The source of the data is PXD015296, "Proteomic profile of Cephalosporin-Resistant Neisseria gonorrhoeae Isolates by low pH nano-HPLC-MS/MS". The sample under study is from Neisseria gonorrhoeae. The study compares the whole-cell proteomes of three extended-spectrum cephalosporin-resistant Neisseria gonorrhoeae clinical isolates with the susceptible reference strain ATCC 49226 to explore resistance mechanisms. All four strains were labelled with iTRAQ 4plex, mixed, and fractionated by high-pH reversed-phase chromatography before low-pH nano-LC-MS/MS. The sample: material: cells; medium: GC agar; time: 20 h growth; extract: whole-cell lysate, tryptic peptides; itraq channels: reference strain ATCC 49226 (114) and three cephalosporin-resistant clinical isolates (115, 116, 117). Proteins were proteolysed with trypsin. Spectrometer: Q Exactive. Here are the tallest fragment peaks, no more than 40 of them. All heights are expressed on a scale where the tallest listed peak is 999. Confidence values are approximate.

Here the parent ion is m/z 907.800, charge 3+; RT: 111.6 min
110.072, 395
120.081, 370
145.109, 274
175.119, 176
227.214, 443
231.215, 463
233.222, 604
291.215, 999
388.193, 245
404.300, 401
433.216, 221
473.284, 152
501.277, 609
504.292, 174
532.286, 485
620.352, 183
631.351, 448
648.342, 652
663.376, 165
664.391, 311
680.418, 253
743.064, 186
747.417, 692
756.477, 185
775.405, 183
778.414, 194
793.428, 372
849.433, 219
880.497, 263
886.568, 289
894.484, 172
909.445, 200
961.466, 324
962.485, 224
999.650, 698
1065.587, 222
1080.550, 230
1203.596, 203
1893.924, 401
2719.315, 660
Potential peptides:
1) [+144.1021]-GGELFVFADLDSNFNAAEGVHVIR	probable
Calculated mass: 2720.3680 Da; Intensity explained: 35%; Backbone bonds with an ion: 10 of 23; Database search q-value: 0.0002; Observed mass: 2720.378 Da
Identified fragments:
- y1 +R, 175.119
- y6, 680.418
- y8 +AE, 880.497
- y10 +NA, 1065.587
- b3 +[+144.1021]-GGE, 388.193
- b4 +L, 501.277
- b5 +F, 648.342
- b6 +V, 747.417
- b7 +F, 894.484
- b9 +AD, 1080.550
- a4, 473.284
- a5, 620.352
- imm. H, 110.072
- imm. F, 120.081
- whole tag, 145.109